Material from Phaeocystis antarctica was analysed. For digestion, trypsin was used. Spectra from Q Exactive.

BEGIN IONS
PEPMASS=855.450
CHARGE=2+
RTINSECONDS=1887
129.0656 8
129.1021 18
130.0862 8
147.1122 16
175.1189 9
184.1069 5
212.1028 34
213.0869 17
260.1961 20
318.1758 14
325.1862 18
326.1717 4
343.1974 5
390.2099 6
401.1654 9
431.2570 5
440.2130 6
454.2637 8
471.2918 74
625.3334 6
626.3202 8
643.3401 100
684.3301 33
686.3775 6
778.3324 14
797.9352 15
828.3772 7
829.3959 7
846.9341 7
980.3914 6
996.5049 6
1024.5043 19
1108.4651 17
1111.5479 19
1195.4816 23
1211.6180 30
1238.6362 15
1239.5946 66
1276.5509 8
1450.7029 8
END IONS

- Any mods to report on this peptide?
  None.

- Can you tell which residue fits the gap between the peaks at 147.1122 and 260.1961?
  Gap: 113.0839 | Match: leucine or isoleucine (L/I) | Residue mass: 113.0841

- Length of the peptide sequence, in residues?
  Peptide length = 16 residues.

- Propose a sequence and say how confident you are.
  DVTRPDGSPVSQPNLK - 90%

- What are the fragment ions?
  471.2918 (y4), 1239.5946 (b12), 212.1028 (int PN), 684.3301 (b6), 260.1961 (y2), 1024.5043 (b10), 1111.5479 (b11), 325.1862 (int PNL), 129.1021 (y1-H2O), 213.0869 (int PD), 147.1122 (y1), 1238.6362 (y12), 797.9352 (y15²⁺), 454.2637 (y4-NH3), 1450.7029 (b14), 130.0862 (y1-NH3), 828.3772 (b8), 846.9341 (precursor-NH3²⁺), 686.3775 (y6), 996.5049 (a10), 184.1069 (int PN-CO)

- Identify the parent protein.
  Uncharacterized protein (PANT1444_LOCUS12032, A0A7S0EQZ0), residues 298 to 313.

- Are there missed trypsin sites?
  Missed cleavages: none.

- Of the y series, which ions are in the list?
  y1, y2, y4, y6, y12 and y15.